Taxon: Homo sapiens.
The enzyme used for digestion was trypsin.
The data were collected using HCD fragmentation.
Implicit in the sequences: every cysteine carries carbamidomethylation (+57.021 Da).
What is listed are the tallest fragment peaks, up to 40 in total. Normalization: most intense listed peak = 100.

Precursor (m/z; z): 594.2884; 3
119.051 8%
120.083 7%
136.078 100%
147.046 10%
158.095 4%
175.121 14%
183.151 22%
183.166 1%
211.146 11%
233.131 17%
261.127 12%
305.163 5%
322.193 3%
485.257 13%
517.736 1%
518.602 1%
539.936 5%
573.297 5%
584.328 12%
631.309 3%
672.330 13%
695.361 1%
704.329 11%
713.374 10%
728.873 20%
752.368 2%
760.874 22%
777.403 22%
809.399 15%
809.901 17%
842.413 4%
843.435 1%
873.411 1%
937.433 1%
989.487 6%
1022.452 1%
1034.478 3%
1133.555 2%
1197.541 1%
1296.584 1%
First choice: YPLM[Oxidation]DRFEEVYFR
Confidence in the match: secure
PTMs: oxidation on M4
Calculated mass: 1779.8290 Da
Precursor mass error: +8.0 ppm
Explained intensity: 91%
Bond coverage: 11 of 12
Observed mass: 1779.843 Da
Fragment assignments:
* 120.08 = imm F
* 136.08 = imm Y
* 158.10 = y1-NH3+
* 175.12 = y1+
* 183.15 = internal PL-CO
* 211.15 = internal PL
* 233.13 = a2+
* 261.13 = b2+
* 305.16 = y2-NH3+
* 322.19 = y2+
* 485.26 = y3+
* 539.94 = y12+++
* 573.30 = y8++
* 584.33 = y4+
* 672.33 = y10-CH4SO++
* 695.36 = y5-H2O+
* 704.33 = y10++
* 713.37 = y5+
* 728.87 = y11-CH4SO++
* 760.87 = y11++
* 777.40 = y12-CH4SO++
* 809.40 = y12++
* 809.90 = y12++ isotope
* 842.41 = y6+
* 989.49 = y7+
* 1197.54 = b9+